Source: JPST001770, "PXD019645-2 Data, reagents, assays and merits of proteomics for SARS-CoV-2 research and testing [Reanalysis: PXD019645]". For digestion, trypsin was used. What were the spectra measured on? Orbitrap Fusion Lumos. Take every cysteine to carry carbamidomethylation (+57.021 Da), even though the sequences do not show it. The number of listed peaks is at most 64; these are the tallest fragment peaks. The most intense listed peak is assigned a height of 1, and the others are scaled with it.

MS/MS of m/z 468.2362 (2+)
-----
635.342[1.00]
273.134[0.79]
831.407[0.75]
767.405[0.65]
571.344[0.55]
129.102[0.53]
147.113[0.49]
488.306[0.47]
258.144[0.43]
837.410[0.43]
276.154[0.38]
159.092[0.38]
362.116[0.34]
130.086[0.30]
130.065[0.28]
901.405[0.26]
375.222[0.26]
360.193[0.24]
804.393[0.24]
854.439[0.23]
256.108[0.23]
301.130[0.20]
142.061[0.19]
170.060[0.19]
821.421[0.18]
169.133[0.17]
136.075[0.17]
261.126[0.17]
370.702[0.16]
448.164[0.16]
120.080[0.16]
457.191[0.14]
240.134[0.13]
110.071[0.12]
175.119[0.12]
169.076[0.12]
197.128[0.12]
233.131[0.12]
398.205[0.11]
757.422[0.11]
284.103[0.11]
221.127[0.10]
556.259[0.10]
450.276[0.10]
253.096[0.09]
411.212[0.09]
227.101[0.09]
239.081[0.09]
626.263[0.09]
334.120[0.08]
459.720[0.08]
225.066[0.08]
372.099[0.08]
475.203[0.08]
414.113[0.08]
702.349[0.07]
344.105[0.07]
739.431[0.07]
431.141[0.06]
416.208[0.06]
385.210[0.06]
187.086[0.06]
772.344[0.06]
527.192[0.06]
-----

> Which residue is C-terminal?
Lysine (K).

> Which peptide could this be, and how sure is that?
NWM(ox)LVEK
Estimated confidence: 0.99
Other candidates: none found

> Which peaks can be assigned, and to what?
y1 +K 147.11
y2 +E 276.15
y3 +V 375.22
y4 +L 488.31
y5 +M(ox) 635.34
y6 +W 821.42
y6 2+ 411.21
b2 +NW 301.13
b3 +M(ox) 448.16
y1-H2O 129.10
y1-NH3 130.09
y2-H2O 258.14
y5-CH4SO 571.34
y6-CH4SO 757.42
y6-NH3 804.39
b2-NH3 284.10
b3-NH3 431.14
a2 273.13
p-NH3 2+ 459.72
internal-M(ox)L-CO 233.13
internal-M(ox)L 261.13
internal-WM(ox) 334.12
internal-M(ox)LV 360.19
imm W 159.09

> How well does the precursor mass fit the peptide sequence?
We calculate m/z 468.2364, so the error is -0.4 ppm.

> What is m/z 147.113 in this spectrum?
The signal at m/z 147.113 is annotated y1: the last residue (K), charge 1+.